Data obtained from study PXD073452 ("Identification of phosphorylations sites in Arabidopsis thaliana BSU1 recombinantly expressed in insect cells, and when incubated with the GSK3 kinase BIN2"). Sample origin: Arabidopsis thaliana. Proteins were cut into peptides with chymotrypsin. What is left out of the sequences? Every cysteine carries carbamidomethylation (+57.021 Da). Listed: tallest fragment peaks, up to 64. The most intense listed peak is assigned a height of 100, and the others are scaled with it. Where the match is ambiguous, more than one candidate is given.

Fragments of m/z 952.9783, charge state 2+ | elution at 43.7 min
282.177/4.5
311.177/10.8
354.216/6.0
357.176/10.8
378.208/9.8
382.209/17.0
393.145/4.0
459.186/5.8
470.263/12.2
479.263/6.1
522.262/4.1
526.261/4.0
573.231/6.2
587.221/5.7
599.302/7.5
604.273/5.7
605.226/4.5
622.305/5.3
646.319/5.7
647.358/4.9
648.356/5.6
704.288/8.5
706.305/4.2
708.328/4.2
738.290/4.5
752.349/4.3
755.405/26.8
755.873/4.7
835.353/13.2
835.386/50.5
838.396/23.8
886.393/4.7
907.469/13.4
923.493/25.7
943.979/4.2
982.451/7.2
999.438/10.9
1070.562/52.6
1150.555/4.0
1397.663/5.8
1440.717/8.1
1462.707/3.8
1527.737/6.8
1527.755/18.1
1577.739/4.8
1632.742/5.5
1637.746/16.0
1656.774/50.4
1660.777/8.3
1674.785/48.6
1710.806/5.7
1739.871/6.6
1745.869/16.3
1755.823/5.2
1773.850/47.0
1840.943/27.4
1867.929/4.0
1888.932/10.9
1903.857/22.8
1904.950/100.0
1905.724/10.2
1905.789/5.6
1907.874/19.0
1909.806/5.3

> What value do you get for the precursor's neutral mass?
A neutral mass of 1903.942 Da follows from (m/z − 1.00728) × 2.

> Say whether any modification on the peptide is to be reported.
Yes, the peptide is modified: oxidation on M15.

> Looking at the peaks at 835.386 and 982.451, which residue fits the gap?
It works out to 147.065, which fits phenylalanine (F) (residue mass 147.068).

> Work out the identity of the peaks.
* 378.208 = y3 +M(+15.99)VL
* 522.262 = y5 +GS
* 835.386 = y8 +PDT
* 982.451 = y9 +F
* 1150.555 = y11 +PA
* 357.176 = b3 +IEN
* 470.263 = b4 +I
* 599.302 = b5 +E
* 755.405 = b6 +R
* 923.493 = b8 +PA
* 1070.562 = b9 +F
* 1440.717 = b13
* 1527.737 = b14 +S
* 1674.785 = b15 +M(+15.99)
* 1773.850 = b16 +V
* 755.873 = b14-NH3(2+)
* 1656.774 = b15-H2O
* 1755.823 = b16-H2O
* 943.979 = precursor-H2O(2+)
* 1904.950 = precursor
* 393.145 = internal TGSM(+15.99)
* 605.226 = internal PDTGSM(+15.99)

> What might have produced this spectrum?
IENIERPAFPDTGSM(+15.99)VL
Chance of being right: 99%
Next best: none

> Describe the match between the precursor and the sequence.
Calculation gives m/z 952.9748, hence an error of +3.7 ppm.

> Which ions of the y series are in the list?
y3, y5, y8, y9 and y11.

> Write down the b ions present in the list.
b3, b4, b5, b6, b8, b9, b13, b14, b15 and b16.